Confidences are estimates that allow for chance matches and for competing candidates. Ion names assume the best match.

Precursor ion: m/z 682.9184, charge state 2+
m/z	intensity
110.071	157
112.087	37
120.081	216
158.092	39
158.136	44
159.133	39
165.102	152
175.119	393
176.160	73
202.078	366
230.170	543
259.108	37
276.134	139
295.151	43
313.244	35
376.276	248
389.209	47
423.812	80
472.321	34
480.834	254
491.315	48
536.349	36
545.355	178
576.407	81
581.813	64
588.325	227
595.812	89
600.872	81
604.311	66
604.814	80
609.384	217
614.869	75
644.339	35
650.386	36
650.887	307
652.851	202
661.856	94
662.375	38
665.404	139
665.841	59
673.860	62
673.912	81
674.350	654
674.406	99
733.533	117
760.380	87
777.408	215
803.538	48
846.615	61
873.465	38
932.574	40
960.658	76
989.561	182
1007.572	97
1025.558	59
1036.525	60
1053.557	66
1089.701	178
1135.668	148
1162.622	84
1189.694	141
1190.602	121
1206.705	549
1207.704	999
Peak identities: 376.276 = y1 +K(tmt); 733.533 = y2 +K(tmt); 846.615 = y3 +L; 960.658 = y4 +N; 480.834 = y4^2; 1089.701 = y5 +E; 545.355 = y5^2; 609.384 = y6^2 +Q; 276.134 = b2 +FQ; 989.561 = b6; 472.321 = y4-NH3^2; 536.349 = y5-H2O^2; 600.872 = y6-NH3^2; 259.108 = b2-NH3; 673.912 = precursor-H2O^2; 674.406 = precursor-NH3^2; 120.081 = imm. F; 230.170 = tag ion
Best candidate: FQENLK(tmt)K(tmt)
Match probability: 99%
Chemical formula: C57[13C]8H107N13[15N]2O16
Monoisotopic mass: 1363.8229 Da
Share of listed intensity explained: 30%
Bond coverage: 6 of 6
Stretches of unproven order: none

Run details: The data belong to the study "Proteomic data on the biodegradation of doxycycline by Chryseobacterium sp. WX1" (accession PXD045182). The sample was obtained from Chryseobacterium sp. P567. Conditions of this sample: strain: WX1; material: cells; time: 24 h; medium: doxycycline degradation medium. The peptides come from proteins digested with trypsin. Which instrument and fragmentation? Orbitrap Exploris 480 and HCD.